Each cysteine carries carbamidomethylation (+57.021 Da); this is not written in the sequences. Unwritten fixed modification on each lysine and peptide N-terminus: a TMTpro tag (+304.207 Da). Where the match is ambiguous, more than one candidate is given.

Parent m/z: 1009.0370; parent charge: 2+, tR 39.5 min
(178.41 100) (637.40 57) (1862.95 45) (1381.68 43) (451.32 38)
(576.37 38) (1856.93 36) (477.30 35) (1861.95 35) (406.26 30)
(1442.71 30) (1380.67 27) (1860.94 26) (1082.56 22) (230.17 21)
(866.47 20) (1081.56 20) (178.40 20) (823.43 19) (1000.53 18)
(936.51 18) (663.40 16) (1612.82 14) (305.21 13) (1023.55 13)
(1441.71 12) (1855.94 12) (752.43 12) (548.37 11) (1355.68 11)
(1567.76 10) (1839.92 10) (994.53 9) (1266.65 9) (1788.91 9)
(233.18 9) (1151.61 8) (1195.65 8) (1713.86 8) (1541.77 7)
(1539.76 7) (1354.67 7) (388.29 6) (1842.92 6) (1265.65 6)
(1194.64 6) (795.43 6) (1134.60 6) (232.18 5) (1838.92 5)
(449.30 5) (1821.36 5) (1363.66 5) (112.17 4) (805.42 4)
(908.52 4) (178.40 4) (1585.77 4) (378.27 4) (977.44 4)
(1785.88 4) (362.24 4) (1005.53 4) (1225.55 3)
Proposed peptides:
1. TAVSCLSQNDWK (near certain)
Calculated mass: 2016.0596 Da
Mass error: -0.1 ppm
Neutral mass: 2016.059 Da
Order not shown by the fragments: none
Annotated peaks: 305.21 = cleaved tag | 378.27 = a1 | 406.26 = b1 | 449.30 = a2 | 451.32 = y1 | 477.30 = b2 | 548.37 = a3 | 576.37 = b3 | 637.40 = y2 | 663.40 = b4 | 752.43 = y3 | 795.43 = a5 | 805.42 = b5-H2O | 823.43 = b5 | 866.47 = y4 | 908.52 = a6 | 936.51 = b6 | 994.53 = y5 | 1005.53 = b7-H2O | 1023.55 = b7 | 1081.56 = y6 | 1082.56 = y6 iso1 | 1151.61 = b8 | 1194.64 = y7 | 1195.65 = y7 iso1 | 1265.65 = b9 | 1266.65 = b9 iso1 | 1354.67 = y8 | 1355.68 = y8 iso1 | 1363.66 = b10-NH3 | 1380.67 = b10 | 1381.68 = b10 iso1 | 1441.71 = y9

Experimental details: Organism(s): Homo sapiens. Proteolysis: trypsin. Run on Orbitrap Fusion Lumos, fragmented with HCD.